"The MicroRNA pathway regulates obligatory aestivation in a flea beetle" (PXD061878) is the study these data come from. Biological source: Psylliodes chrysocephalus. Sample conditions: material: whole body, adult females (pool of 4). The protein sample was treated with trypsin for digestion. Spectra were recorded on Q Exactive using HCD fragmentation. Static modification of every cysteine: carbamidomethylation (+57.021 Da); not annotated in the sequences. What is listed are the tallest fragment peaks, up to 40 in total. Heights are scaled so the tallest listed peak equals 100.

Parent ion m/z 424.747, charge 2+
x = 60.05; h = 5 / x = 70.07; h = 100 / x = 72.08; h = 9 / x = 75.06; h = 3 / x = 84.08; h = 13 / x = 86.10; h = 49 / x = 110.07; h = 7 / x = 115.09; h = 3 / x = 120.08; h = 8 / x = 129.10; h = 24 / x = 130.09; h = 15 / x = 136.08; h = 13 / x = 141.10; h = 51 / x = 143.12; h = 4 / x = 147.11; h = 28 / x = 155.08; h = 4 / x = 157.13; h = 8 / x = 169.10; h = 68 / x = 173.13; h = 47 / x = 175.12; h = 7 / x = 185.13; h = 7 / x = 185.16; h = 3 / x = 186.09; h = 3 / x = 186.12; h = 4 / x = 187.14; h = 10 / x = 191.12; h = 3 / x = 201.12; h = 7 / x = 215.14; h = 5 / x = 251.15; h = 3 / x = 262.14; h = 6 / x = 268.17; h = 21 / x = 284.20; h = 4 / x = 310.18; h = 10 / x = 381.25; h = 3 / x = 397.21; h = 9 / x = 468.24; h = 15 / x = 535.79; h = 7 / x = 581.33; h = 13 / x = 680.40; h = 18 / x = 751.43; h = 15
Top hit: PAVIASYK
Assignment confidence: 0.99
Mods: none; Molecular formula: C40H65N9O11; Cleavages seen: 7 of 7; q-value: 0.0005; Source protein: Deltamethrin resistance protein prag01 domain-containing protein (PSYICH_LOCUS4115, A0A9P0CMH2); Residues: 89-96; Species: Psylliodes chrysocephalus; Measured neutral mass: 847.479 Da
Explained peaks: {"60.05": "imm S", "70.07": "imm P", "72.08": "imm V", "84.08": "imm K-17", "86.10": "imm L/I", "129.10": "y1-18", "130.09": "y1-17", "136.08": "imm Y", "141.10": "a2", "147.11": "y1", "157.13": "internal IA-28", "169.10": "b2", "185.13": "internal IA", "268.17": "b3", "284.20": "internal AVI", "310.18": "y2", "381.25": "b4", "397.21": "y3", "468.24": "y4", "581.33": "y5", "680.40": "y6", "751.43": "y7"}